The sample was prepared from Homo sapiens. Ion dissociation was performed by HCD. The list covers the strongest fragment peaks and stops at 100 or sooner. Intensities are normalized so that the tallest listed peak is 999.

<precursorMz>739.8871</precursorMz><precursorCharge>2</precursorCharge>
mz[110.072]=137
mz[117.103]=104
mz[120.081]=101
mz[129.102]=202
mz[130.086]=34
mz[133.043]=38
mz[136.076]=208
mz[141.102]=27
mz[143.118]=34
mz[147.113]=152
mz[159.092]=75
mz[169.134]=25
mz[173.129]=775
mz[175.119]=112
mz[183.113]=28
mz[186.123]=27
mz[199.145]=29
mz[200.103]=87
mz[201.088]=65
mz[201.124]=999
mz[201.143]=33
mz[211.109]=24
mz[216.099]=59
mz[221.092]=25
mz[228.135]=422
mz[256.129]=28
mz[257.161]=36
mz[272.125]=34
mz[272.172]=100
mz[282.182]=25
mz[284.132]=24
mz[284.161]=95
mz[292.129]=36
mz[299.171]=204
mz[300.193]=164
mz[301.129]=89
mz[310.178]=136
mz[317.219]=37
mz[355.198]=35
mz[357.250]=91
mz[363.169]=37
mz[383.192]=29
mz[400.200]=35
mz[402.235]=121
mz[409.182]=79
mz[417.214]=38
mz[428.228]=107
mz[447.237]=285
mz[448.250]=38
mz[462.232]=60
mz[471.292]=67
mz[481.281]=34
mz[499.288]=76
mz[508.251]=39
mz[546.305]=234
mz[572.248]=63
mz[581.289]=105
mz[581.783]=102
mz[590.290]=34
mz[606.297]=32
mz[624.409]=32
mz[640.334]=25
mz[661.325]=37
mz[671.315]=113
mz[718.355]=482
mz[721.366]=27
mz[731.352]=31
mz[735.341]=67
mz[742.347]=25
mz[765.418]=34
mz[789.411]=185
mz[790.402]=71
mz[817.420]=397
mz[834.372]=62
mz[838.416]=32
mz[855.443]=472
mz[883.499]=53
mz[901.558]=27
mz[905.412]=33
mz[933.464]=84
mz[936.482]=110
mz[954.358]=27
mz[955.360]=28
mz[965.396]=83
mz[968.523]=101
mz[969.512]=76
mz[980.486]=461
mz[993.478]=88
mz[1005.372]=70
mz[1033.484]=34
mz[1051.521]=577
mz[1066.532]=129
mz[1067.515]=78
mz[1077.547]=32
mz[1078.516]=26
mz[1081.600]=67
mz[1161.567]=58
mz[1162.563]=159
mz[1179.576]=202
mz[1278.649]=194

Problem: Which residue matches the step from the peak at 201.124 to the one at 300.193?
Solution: Delta = 99.069; match: valine (V) (residue mass 99.068).

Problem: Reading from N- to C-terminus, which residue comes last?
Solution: The residue is lysine (K).

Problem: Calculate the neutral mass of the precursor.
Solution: In daltons, 1477.760, from (m/z − 1.00728) × 2.

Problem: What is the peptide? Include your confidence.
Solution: {"TVVQAYVGDVHYK": "99%"}

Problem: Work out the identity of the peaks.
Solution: y1 (147.113) | y2 (310.178) | y3 (447.237) | y4 (546.305) | y5 (661.325) | y6 (718.355) | y7 (817.420) | y8 (980.486) | y9 (1051.521) | y10 (1179.576) | y10(2+) (590.290) | y11 (1278.649) | b2 (201.124) | b3 (300.193) | b5 (499.288) | b9 (933.464) | y1-H2O (129.102) | y1-NH3 (130.086) | y10-H2O (1161.567) | y10-NH3 (1162.563) | y10-H2O(2+) (581.289) | y10-NH3(2+) (581.783) | b2-H2O (183.113) | b3-H2O (282.182) | b5-H2O (481.281) | a2 (173.129) | a5 (471.292) | int(VV) (199.145) | int(QA) (200.103) | int(VQ) (228.135) | int(VGD) (272.125) | int(VQA) (299.171) | int(HY) (301.129) | int(QAY) (363.169) | int(VHY) (400.200) | int(GDVH) (409.182) | int(VQAY) (462.232) | imm. H (110.072) | imm. Y (136.076)

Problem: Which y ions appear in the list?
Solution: y1, y2, y3, y4, y5, y6, y7, y8, y9, y10 and y11.

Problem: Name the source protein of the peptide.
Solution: Plasma membrane calcium-transporting ATPase 2 (ATP2B2, Q01814), residues 510 to 522.

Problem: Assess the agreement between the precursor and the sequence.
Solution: Using the theoretical m/z of 739.8855, one obtains an error of +2.1 ppm.

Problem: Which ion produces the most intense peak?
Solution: The peak at m/z 201.124 is the ion b2, which here means the first 2 residues (TV), charge 1+.